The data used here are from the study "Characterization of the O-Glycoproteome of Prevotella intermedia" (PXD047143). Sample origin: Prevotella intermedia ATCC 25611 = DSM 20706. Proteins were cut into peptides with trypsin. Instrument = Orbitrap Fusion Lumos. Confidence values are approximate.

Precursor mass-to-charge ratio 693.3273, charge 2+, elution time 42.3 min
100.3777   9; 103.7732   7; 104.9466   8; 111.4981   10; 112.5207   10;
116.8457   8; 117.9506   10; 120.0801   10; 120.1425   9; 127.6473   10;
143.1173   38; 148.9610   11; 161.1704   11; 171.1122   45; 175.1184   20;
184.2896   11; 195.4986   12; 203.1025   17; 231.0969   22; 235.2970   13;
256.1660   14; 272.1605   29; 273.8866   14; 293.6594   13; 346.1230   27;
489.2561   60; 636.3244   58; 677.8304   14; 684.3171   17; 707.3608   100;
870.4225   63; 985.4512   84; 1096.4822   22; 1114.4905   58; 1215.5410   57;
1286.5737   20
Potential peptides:
#1 VATEDYAFGWAR, very strong
PTMs: none
Molecular formula: C64H88N16O19
Intensity explained: 79%
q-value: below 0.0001
Measured neutral mass: 1384.640 Da
Order taken from the database: G9-A11
Peak annotations:
100.3777   9 "unassigned"; 103.7732   7 "unassigned"; 104.9466   8 "unassigned"; 111.4981   10 "unassigned"; 112.5207   10 "unassigned";
116.8457   8 "unassigned"; 117.9506   10 "unassigned"; 120.0801   10 "imm(F)"; 120.1425   9 "unassigned"; 127.6473   10 "unassigned";
143.1173   38 "a2+"; 148.9610   11 "unassigned"; 161.1704   11 "unassigned"; 171.1122   45 "b2+"; 175.1184   20 "y1+";
184.2896   11 "unassigned"; 195.4986   12 "unassigned"; 203.1025   17 "internal-TE-CO"; 231.0969   22 "internal-TE"; 235.2970   13 "unassigned";
256.1660   14 "unassigned"; 272.1605   29 "b3+"; 273.8866   14 "unassigned"; 293.6594   13 "unassigned"; 346.1230   27 "internal-TED";
489.2561   60 "y4+"; 636.3244   58 "y5+"; 677.8304   14 "unassigned"; 684.3171   17 "prec-H2O++"; 707.3608   100 "y6+";
870.4225   63 "y7+"; 985.4512   84 "y8+"; 1096.4822   22 "y9-H2O+"; 1114.4905   58 "y9+"; 1215.5410   57 "y10+";
1286.5737   20 "y11+"